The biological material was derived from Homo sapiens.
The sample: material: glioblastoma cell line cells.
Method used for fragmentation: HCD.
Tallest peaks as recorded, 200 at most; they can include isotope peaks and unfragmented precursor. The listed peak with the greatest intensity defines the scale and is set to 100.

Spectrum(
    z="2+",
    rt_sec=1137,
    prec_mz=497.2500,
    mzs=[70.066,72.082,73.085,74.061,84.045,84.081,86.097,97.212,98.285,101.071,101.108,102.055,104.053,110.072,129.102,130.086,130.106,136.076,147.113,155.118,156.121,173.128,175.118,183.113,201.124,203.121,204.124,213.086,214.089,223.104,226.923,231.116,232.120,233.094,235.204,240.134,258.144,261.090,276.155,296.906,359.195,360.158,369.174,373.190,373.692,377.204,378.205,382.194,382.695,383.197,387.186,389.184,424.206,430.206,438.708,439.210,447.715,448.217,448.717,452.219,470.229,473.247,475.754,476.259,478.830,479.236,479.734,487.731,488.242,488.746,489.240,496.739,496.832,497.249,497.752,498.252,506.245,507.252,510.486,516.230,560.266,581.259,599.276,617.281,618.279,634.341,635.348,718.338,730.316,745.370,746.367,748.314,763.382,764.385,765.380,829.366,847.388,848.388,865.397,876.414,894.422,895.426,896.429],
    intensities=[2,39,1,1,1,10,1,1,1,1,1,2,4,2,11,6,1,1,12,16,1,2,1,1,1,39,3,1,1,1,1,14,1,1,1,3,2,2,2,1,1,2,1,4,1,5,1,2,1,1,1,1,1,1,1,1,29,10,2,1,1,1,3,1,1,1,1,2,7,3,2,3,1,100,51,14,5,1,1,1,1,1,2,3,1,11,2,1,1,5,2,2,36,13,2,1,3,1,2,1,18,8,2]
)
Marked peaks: [(147.113, "y1+"), (276.155, "y2+"), (377.204, "y3+"), (506.245, "y4+"), (634.341, "y5+"), (763.382, "y6+"), (382.194, "y6++"), (894.422, "y7+"), (447.715, "y7++"), (231.116, "b2+"), (360.158, "b3+"), (718.338, "b6+"), (847.388, "b7+"), (129.102, "y1-H2O+"), (130.086, "y1-NH3+"), (258.144, "y2-H2O+"), (359.195, "y3-H2O+"), (745.370, "y6-H2O+"), (373.190, "y6-H2O++"), (876.414, "y7-H2O+"), (438.708, "y7-H2O++"), (203.121, "a2+"), (488.242, "p-H2O++"), (497.249, "p++"), (233.094, "internal-ME-CO"), (261.090, "internal-ME"), (369.174, "internal-EKE-H2O"), (387.186, "internal-EKE"), (389.184, "internal-MEK"), (72.082, "imm. V"), (74.061, "imm. T"), (84.045, "imm. E-H2O"), (84.081, "imm. K-NH3"), (101.108, "imm. K"), (102.055, "imm. E"), (104.053, "imm. M"), (73.085, "imm. V iso1"), (130.106, "y1-H2O+ iso1"), (204.124, "a2+ iso1"), (232.120, "b2+ iso1"), (373.692, "y6-H2O++ iso1"), (378.205, "y3+ iso1"), (382.695, "y6++ iso1"), (383.197, "y6++ iso2"), (439.210, "y7-H2O++ iso1"), (448.217, "y7++ iso1"), (448.717, "y7++ iso2"), (488.746, "p-H2O++ iso1"), (497.752, "p++ iso1"), (498.252, "p++ iso2"), (507.252, "y4+ iso1"), (635.348, "y5+ iso1"), (746.367, "y6-H2O+ iso1"), (764.385, "y6+ iso1"), (848.388, "b7+ iso1"), (895.426, "y7+ iso1"), (896.429, "y7+ iso2")]
Leading candidate: VMEKETEK (0.99)
Modified residues: none
Elemental formula: C41H72N10O16S
Error: +0.6 ppm
Matched intensity: 89%
Bonds covered: 7 of 7
Observed mass: 992.485 Da